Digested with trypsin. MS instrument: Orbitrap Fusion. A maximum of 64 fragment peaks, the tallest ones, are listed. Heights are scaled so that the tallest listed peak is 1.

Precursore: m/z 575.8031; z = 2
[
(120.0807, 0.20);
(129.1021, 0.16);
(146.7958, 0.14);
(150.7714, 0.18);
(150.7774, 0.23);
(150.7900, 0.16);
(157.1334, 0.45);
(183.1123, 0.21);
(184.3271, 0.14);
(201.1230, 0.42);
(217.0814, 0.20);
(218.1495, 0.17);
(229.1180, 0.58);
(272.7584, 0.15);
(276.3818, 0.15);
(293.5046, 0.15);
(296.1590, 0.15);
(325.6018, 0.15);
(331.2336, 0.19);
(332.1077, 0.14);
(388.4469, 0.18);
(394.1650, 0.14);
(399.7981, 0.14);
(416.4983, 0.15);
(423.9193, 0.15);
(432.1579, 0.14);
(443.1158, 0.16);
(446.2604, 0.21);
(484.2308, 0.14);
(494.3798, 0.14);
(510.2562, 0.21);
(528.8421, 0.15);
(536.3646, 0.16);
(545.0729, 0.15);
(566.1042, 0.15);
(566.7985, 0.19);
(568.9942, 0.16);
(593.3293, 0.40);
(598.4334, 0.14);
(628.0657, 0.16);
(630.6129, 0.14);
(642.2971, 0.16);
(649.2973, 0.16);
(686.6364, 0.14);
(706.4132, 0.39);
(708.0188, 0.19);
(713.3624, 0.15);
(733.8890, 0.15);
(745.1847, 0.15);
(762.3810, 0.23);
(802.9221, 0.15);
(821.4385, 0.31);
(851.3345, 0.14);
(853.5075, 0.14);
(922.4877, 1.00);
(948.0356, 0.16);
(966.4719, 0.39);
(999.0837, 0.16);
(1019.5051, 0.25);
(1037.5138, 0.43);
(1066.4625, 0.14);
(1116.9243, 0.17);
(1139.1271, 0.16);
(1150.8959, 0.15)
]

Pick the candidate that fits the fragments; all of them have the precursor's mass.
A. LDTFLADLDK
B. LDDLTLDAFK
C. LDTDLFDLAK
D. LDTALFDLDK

Select C (LDTDLFDLAK).

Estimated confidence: 99%
Fragment matches:
immonium F	120.0807
y1-H2O	129.1021
a2	201.1230
y2	218.1495
b2	229.1180
y3	331.2336
int DTD	332.1077
y4	446.2604
y9-H2O²⁺	510.2562
p-H2O²⁺	566.7985
y5	593.3293
y6	706.4132
y7	821.4385
y8	922.4877
y9-H2O	1019.5051
y9	1037.5138